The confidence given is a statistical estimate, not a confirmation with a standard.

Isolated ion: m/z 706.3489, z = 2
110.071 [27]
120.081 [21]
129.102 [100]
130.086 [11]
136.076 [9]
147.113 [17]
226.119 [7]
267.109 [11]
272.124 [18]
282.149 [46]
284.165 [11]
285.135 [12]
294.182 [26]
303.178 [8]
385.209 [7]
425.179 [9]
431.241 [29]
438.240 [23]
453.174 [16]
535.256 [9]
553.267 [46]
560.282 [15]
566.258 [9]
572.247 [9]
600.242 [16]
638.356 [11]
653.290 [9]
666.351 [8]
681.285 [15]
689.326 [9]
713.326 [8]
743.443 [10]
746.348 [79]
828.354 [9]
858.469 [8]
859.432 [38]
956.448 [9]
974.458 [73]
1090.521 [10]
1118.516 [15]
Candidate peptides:
- (ac)-IAFADWIN(deam)SGFK (99%)
Modified residues: acetylation on the N-terminus and deamidation on N8
Elemental formula: C68H94N14O19
Mass error: +0.9 ppm
Share of listed intensity explained: 61%
Observed mass: 1410.683 Da
Labelled peaks:
- y1-H2O+, 129.102
- b6+, 746.348
- b8+, 974.458
- y5+, 553.267
- b7+, 859.432
- y2+, 294.182
- y4+, 438.240
- F immonium, 120.081
- y1+, 147.113
- b5+, 560.282
- b10+, 1118.516
- y1-NH3+, 130.086
- a10+, 1090.521
- y5-H2O+, 535.256
- b8-H2O+, 956.448
- y6+, 666.351

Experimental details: Taxon: Borreliella burgdorferi. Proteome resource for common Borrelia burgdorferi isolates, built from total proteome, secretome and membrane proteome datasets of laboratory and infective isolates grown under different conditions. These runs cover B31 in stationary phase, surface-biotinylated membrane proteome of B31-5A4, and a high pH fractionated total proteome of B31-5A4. The sample: run type: fraction series; strain: B31-5A4; extract: total proteome, high pH reversed-phase fractionation; fraction: fraction 6.